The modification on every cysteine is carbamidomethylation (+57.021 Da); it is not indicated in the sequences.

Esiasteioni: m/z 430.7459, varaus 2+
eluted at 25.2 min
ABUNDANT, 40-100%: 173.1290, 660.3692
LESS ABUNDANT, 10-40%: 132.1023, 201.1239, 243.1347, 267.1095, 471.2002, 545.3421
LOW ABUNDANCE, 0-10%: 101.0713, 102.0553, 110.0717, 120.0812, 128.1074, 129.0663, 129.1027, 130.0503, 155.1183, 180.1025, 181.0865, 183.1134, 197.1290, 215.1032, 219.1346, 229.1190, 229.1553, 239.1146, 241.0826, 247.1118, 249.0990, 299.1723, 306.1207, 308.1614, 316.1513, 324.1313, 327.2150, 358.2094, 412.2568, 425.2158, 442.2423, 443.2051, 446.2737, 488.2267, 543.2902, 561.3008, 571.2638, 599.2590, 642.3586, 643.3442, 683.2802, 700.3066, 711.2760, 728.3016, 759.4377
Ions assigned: 219.1346 y2 +TV; 545.3421 y5 +LGR; 660.3692 y6 +D; 759.4377 y7 +V; 201.1239 b2 +TV; 316.1513 b3 +D; 642.3586 b6 +LGR; 358.2094 y3-NH3; 643.3442 y6-NH3; 183.1134 b2-H2O; 173.1290 a2; 215.1032 int VD; 229.1190 int DL; 327.2150 int LGR; 442.2423 int DLGR
Proposed peptide: TVDLGRTV, very strong
Formula: C36H65N11O13
Calculated monoisotopic mass: 859.4763 Da
From protein: Polymeric immunoglobulin receptor (PIGR, P01833)
Observed mass: 859.477 Da
Termini: one end was not made by the enzyme

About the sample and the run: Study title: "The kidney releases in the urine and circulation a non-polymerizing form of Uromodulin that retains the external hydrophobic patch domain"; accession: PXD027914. Source species: Homo sapiens. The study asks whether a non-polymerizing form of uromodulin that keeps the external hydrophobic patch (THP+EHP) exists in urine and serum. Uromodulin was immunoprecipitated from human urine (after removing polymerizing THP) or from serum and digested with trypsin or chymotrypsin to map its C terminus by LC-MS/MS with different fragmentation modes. Experimental condition: method: Orbitrap Fusion Lumos, chymotrypsin digest, EThcD. Digest: chymotrypsin. Acquired with HCD fragmentation.